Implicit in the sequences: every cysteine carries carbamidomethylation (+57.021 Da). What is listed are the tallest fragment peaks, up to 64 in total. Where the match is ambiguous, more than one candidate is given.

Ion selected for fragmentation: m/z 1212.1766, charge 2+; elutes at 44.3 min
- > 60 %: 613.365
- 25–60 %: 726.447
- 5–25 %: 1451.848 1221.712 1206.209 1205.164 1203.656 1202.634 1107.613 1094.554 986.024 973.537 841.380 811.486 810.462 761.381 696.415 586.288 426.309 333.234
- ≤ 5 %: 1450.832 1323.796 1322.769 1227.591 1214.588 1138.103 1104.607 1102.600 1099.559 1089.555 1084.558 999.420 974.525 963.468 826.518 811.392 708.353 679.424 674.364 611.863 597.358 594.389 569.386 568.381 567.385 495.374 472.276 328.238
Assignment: VLAGILENYQTPEGIVIPEVLR - 0.45 / VLAGIIENYQTPEGIVIPEVLR - 0.45
Observed mass: 2422.339 Da
What each peak is, taking the likeliest candidate: 613.37 = y5, 726.45 = y6, 1221.71 = y11, 1322.77 = y12, 1450.83 = y13, 567.39 = b6, 810.46 = b8, 973.54 = b9, 1202.63 = b11, 1084.56 = b10-NH3, 1203.66 = parent-NH3^2+

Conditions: Sample origin: Flavobacterium sp. F52. Experimental condition: material: whole cells; medium: minimal A medium with glucose. Protein cleavage by trypsin. Mass spectrometer used: Orbitrap Fusion.